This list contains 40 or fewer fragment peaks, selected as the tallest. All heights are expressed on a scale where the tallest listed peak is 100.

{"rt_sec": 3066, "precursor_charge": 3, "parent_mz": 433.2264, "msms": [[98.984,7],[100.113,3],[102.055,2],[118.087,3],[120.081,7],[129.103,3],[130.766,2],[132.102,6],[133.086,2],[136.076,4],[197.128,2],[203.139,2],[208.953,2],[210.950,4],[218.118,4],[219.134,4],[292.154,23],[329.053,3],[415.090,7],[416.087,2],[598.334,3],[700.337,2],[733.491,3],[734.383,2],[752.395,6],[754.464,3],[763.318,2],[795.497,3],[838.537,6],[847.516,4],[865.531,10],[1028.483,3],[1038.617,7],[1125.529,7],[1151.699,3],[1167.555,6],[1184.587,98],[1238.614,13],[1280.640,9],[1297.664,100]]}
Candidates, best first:
- REREEFYRL	high
Modifications: none | Elemental formula: C57H88N18O17 | Monoisotopic mass: 1296.6575 Da | Error: -0.1 ppm | Intensity explained: 33% | Cleavages seen: 2 of 8 | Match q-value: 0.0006 | Organism: Homo sapiens | Measured neutral mass: 1296.657 Da
Annotation: 102.055 = E immonium, 120.081 = F immonium, 132.102 = y1, 136.076 = Y immonium, 598.334 = y4, 700.337 = b5, 1297.664 = parent

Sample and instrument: Biological source: Homo sapiens. Recorded for this sample: material: lung tumor tissue; clinical group: non-small cell lung carcinoma; extract: MHC class I immunoprecipitation (W6/32), eluted peptides. Was there a digestion step? No, the peptides were measured without protease treatment. Instrument of acquisition: orbitrap.